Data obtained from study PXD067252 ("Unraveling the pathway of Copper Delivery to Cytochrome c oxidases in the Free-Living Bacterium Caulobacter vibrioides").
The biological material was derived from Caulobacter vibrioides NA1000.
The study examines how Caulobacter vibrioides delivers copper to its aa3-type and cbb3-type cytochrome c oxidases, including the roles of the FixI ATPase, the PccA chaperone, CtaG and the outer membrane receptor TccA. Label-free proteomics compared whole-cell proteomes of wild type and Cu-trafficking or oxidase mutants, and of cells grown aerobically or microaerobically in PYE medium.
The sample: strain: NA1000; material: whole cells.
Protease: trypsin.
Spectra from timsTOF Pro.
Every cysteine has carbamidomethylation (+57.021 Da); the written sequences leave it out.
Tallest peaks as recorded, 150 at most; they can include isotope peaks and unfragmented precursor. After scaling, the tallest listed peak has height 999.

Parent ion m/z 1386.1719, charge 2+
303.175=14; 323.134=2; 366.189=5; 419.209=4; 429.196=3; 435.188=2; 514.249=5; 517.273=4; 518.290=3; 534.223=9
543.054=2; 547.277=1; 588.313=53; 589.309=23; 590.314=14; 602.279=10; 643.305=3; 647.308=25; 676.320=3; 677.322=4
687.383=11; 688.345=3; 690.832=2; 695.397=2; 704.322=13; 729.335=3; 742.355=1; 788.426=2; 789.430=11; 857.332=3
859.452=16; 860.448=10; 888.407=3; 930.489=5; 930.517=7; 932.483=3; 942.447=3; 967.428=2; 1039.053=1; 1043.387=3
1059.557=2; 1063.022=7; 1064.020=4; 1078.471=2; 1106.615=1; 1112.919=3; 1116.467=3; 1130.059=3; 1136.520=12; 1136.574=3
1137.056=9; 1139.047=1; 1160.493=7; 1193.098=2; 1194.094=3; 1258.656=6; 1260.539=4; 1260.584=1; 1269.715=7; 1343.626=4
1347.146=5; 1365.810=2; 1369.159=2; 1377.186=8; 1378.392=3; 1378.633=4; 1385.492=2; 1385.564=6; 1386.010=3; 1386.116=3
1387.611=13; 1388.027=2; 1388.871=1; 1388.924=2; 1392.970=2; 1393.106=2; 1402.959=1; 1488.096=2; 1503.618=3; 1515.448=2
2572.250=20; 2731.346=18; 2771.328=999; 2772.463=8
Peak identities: 303.175 (y3 +GAR); 517.273 (y5 +VD); 588.313 (y6 +A); 687.383 (y7 +V); 788.426 (y8 +T); 859.452 (y9 +A); 930.489 (y10 +A); 1063.022 (y21 2+); 1136.574 (y22 2+ +F); 1193.098 (y23 2+ +L); 647.308 (b6); 704.322 (b7 +G); 888.407 (b9 +PS); 1260.539 (b12 +AWD); 1503.618 (b14 +DQ); 1377.186 (parent-H2O 2+); 2771.328 (parent); 860.448 (y9 iso1)
Candidates, best first:
* AEGELFGPSAWDDQPIQAATVAVDGAR	uncertain
Precursor neutral mass: 2770.329 Da